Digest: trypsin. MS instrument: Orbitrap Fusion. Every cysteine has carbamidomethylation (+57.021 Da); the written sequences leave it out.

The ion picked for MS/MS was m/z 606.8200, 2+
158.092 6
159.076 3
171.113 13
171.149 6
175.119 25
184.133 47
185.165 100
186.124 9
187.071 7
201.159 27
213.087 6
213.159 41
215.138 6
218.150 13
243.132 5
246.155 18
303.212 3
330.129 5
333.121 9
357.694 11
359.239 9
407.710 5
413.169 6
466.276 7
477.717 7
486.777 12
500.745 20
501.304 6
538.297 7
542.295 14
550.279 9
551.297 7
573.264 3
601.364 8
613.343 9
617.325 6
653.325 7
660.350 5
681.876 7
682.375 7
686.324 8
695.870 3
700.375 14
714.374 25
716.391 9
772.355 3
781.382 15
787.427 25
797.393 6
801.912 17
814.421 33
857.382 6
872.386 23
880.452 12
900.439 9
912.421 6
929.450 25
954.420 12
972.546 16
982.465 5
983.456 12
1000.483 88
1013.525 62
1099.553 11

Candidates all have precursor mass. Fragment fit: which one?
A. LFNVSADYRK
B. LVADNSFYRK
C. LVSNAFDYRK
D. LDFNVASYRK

Answer: B

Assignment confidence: confident, 99%
Assignments: {"159.08": "int AD-CO", "171.11": "int VA", "185.17": "a2", "187.07": "int AD", "213.16": "b2", "303.21": "y2", "407.71": "y6++", "466.28": "y3", "500.75": "y8++", "550.28": "y9++", "613.34": "y4", "700.38": "y5", "797.39": "y6-NH3", "814.42": "y6", "912.42": "y7-NH3", "929.45": "y7", "982.47": "y8-H2O", "983.46": "y8-NH3", "1000.48": "y8", "1099.55": "y9"}